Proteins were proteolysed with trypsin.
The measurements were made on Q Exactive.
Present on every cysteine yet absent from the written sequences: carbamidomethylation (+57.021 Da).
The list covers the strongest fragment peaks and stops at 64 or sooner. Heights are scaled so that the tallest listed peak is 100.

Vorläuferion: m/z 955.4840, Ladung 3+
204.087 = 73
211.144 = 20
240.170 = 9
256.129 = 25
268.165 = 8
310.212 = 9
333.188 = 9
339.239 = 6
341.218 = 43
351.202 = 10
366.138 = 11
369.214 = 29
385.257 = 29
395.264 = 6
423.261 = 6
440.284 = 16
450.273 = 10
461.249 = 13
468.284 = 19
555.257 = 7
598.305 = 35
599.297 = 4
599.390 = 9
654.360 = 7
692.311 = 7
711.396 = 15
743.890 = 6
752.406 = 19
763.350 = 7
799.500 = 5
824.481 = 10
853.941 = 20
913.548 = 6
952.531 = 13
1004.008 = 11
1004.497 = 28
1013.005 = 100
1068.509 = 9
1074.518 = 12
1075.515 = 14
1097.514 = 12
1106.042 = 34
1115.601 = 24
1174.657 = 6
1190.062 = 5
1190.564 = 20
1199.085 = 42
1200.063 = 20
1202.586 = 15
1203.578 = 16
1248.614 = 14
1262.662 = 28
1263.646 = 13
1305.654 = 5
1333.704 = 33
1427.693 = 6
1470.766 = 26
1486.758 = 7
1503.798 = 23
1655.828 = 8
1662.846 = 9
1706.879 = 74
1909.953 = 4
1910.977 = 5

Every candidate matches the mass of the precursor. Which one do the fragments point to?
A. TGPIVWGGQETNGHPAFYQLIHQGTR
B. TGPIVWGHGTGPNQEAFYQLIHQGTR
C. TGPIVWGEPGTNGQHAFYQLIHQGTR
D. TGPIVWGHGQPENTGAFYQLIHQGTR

The answer is TGPIVWGEPGTNGQHAFYQLIHQGTR, option C.

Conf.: secure
Assigned peaks: 333.188 (y3 +GTR), 461.249 (y4 +Q), 598.305 (y5 +H), 824.481 (y7 +LI), 952.531 (y8 +Q), 1115.601 (y9 +Y), 1262.662 (y10 +F), 1333.704 (y11 +A), 1470.766 (y12 +H), 1655.828 (y14 +GQ), 1013.005 (y18 2+), 1106.042 (y20 2+ +GE), 1199.085 (y21 2+ +W), 1248.614 (y22 2+ +V), 256.129 (b3 +TGP), 369.214 (b4 +I), 468.284 (b5 +V), 654.360 (b6 +W), 711.396 (b7 +G), 1202.586 (b22 2+), 1909.953 (y17-H2O), 1004.008 (y18-H2O 2+), 1004.497 (y18-NH3 2+), 1097.514 (y20-NH3 2+), 1190.062 (y21-H2O 2+), 1190.564 (y21-NH3 2+), 351.202 (b4-H2O), 450.273 (b5-H2O), 1068.509 (b20-H2O 2+), 341.218 (a4), 211.144 (int(PI)), 268.165 (int(GPI)), 310.212 (int(PIV)), 555.257 (int(PGTNGQ))